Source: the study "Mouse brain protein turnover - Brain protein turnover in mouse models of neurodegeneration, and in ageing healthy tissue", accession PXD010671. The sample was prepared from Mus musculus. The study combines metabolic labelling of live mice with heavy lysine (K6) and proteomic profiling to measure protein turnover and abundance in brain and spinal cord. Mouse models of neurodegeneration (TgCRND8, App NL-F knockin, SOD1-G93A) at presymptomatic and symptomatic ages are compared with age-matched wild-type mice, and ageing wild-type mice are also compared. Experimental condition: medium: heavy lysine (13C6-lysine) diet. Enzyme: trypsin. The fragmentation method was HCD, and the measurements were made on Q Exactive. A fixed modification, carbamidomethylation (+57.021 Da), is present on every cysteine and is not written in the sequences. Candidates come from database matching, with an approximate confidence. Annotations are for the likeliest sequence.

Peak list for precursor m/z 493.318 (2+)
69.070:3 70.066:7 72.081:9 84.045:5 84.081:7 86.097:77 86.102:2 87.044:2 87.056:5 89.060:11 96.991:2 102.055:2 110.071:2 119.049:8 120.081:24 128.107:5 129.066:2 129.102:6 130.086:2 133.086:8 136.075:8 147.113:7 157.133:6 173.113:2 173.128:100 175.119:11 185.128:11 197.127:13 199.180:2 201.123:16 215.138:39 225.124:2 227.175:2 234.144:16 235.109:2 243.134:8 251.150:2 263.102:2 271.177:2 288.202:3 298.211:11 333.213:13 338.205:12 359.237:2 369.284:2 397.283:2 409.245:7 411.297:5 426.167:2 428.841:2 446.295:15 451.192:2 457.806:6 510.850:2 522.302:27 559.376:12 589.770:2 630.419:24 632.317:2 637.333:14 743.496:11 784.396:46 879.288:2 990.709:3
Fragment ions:
  147.113 y_1 +K
  234.144 y_2 +S
  333.213 y_3 +V
  446.295 y_4 +L
  559.376 y_5 +L
  630.419 y_6 +A
  743.496 y_7 +I
  243.134 b_2 +EI
  129.102 y_1-H2O
  130.086 y_1-NH3
  225.124 b_2-H2O
  338.205 b_3-H2O
  409.245 b_4-H2O
  102.055 a_1
  215.138 a_2
  298.211 internal IIA
  397.283 internal ALLV
  411.297 internal IIAL
  72.081 imm. V
  84.045 imm. E-H2O
  84.081 imm. K-NH3
  86.097 imm. L/I
Leading candidate: EIIALLVSK
How sure: near certain, 99%
Also possible: -
Elemental formula: C46H84N10O13
Monoisotopic mass: 984.6219 Da
Explained intensity: 44%
Backbone bonds with an ion: 7 of 8
Protein: Calcium-dependent secretion activator 2 (Cadps2, Q8BYR5)